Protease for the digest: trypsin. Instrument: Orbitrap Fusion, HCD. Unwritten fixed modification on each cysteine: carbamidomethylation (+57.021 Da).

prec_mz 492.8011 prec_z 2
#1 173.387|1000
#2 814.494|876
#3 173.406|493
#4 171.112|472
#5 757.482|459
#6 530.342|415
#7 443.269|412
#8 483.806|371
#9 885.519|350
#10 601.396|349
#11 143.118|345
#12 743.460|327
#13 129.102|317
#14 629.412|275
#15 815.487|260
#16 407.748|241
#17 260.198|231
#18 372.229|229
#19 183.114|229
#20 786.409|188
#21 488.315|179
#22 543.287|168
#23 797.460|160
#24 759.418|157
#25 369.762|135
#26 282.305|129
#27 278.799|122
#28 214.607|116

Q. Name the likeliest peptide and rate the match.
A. VAANVNLRK
Probability: 99%
Could also be: none

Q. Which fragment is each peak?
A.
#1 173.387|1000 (?)
#2 814.494|876 (y7)
#3 173.406|493 (?)
#4 171.112|472 (b2)
#5 757.482|459 (?)
#6 530.342|415 (y4)
#7 443.269|412 (y8^2)
#8 483.806|371 (?)
#9 885.519|350 (y8)
#10 601.396|349 (?)
#11 143.118|345 (a2)
#12 743.460|327 (y6)
#13 129.102|317 (y1-H2O)
#14 629.412|275 (y5)
#15 815.487|260 (?)
#16 407.748|241 (y7^2)
#17 260.198|231 (?)
#18 372.229|229 (y6^2)
#19 183.114|229 (?)
#20 786.409|188 (?)
#21 488.315|179 (?)
#22 543.287|168 (?)
#23 797.460|160 (y7-NH3)
#24 759.418|157 (?)
#25 369.762|135 (?)
#26 282.305|129 (?)
#27 278.799|122 (?)
#28 214.607|116 (?)

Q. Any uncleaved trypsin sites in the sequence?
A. It contains 1, located after R8.

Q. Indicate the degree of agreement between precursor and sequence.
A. Theory gives m/z 492.8011; the error is then 0.0 ppm.